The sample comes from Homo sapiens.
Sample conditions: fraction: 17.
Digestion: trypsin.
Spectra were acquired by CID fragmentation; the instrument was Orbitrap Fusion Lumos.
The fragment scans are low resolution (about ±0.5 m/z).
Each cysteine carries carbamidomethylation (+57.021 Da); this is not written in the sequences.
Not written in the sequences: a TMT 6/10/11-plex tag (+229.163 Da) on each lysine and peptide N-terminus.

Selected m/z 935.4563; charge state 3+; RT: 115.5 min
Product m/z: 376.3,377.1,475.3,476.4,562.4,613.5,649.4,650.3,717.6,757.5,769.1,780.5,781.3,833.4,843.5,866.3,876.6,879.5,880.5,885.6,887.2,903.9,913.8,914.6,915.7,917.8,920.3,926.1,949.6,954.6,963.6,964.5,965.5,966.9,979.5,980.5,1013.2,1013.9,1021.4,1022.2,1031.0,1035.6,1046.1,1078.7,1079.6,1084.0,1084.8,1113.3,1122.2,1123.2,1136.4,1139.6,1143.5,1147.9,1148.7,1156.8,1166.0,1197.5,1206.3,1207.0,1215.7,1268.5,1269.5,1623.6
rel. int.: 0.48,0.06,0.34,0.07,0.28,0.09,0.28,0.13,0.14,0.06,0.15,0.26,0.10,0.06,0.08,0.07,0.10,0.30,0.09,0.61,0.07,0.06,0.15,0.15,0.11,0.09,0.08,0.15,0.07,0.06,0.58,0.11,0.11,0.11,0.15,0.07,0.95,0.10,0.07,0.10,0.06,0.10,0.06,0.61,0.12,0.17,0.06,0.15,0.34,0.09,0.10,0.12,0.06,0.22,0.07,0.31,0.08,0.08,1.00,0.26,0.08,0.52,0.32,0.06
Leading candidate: NEYDDLCEPEQFGVVMSSVK
Confidence: 99%
Modifications: only the fixed ones
Elemental formula: C116[13C]8H192N26[15N]2O41S2
Monoisotopic mass: 2803.3450 Da
Mass error: +0.7 ppm
Intensity explained: 73%
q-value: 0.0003
Protein: Protein diaphanous homolog 2 (DIAPH2, O60879)
Position in protein: 769-788
Neutral mass: 2803.347 Da
Assignments:
m/z 1206.3: b(19)-H2O²⁺
m/z 1013.2: b(15)²⁺
m/z 1078.7: b(16)²⁺
m/z 885.6: b(12)²⁺
m/z 963.6: b(14)²⁺
m/z 1268.5: b(8)
m/z 376.3: y(1)
m/z 475.3: y(2)
m/z 1122.2: b(17)²⁺
m/z 1269.5: b(8) 13C
m/z 1156.8: b(18)-H2O²⁺
m/z 879.5: y(6)
m/z 562.4: y(3)
m/z 649.4: y(4)
m/z 780.5: y(5)
m/z 1113.3: b(17)-H2O²⁺
m/z 979.5: b(6)
m/z 913.8: b(13)²⁺ or y(14)²⁺
m/z 769.1: y(12)²⁺
m/z 650.3: y(4) 13C
m/z 1139.6: b(7)
m/z 1035.6: y(8)
m/z 781.3: y(5) 13C
m/z 876.6: b(12)-H2O²⁺
m/z 880.5: y(6) 13C
m/z 476.4: y(2) 13C
m/z 866.3: b(5)
m/z 980.5: b(6) 13C
m/z 954.6: b(14)-H2O²⁺
m/z 377.1: y(1) 13C
m/z 833.4: y(13)²⁺